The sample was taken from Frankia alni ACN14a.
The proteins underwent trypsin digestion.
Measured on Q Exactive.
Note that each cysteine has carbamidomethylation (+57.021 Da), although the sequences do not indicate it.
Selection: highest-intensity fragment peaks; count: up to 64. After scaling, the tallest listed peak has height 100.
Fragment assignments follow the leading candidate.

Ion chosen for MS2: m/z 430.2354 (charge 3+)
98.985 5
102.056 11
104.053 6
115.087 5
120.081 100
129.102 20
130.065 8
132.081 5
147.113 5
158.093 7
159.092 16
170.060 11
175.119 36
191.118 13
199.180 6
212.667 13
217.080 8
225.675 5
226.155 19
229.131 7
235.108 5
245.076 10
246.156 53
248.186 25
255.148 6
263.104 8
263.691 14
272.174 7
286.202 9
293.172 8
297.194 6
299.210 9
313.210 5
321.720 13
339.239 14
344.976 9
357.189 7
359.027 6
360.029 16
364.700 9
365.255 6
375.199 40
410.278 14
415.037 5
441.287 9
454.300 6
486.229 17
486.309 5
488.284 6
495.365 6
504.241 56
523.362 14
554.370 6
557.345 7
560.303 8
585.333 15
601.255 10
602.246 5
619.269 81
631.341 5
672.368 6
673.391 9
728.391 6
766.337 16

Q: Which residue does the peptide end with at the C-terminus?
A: The residue is arginine (R).

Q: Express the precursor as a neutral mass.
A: It comes to 1287.684 Da, via (m/z − 1.00728) × 3.

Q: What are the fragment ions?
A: {"175.119": "y1", "246.156": "y2", "375.199": "y3", "504.241": "y4", "619.269": "y5", "766.337": "y6", "226.155": "b2", "339.239": "b3", "523.362": "b5", "158.093": "y1-NH3", "229.131": "y2-NH3", "357.189": "y3-H2O", "486.229": "y4-H2O", "601.255": "y5-H2O", "602.246": "y5-NH3", "495.365": "a5", "217.080": "internal-DE-CO", "235.108": "internal-FD-CO", "245.076": "internal-DE", "263.104": "internal-FD", "102.056": "Imm-E", "120.081": "Imm-F"}

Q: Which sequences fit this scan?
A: PKIIAFDEEAR
Confidence: 0.98
Alternatives: n/a

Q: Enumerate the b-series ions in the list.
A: b2, b3 and b5.

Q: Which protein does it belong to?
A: Chaperonin GroEL 4 (groEL4, Q0RB64), residues 2 to 12.

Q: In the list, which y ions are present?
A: y1, y2, y3, y4, y5 and y6.

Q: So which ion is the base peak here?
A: The ion at m/z 120.081 is Imm-F, corresponding to the immonium ion of phenylalanine.